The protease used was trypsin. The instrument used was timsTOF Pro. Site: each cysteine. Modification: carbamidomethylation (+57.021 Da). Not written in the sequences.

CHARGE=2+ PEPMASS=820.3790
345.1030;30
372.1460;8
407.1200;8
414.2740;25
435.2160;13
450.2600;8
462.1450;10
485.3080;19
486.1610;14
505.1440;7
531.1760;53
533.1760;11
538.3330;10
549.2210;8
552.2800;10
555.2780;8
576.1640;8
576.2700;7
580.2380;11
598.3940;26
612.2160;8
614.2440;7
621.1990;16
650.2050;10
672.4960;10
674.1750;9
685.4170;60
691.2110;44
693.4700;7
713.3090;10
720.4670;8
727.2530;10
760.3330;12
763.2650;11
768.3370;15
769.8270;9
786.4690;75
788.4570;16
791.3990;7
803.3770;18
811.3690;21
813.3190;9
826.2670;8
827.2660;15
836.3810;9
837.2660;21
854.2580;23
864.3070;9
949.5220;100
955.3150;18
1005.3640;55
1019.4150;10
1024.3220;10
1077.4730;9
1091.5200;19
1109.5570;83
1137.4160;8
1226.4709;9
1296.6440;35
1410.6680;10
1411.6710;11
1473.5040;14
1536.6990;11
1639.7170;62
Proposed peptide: NDDWCYTSIAPVAK, 0.99
Mods: only the fixed ones | Formula: C72H106N18O24S | Precursor mass error: +5.3 ppm | Share of listed intensity explained: 54% | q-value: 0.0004 | Precursor neutral mass: 1638.743 Da | Residues whose order the peaks leave open: N1-D2, P11-K14
Peak labels:
345.10 → b3
414.27 → y4
462.15 → int(DWC)
485.31 → y5
531.18 → b4
555.28 → y10^2+
598.39 → y6
674.18 → b5-17
685.42 → y7
691.21 → b5
786.47 → y8
811.37 → parent-18^2+
837.27 → b6-17
854.26 → b6
949.52 → y9
955.32 → b7
1024.32 → b8-18
1109.56 → y10
1137.42 → b9-18
1226.47 → b10
1410.67 → y12
1411.67 → y12 M+1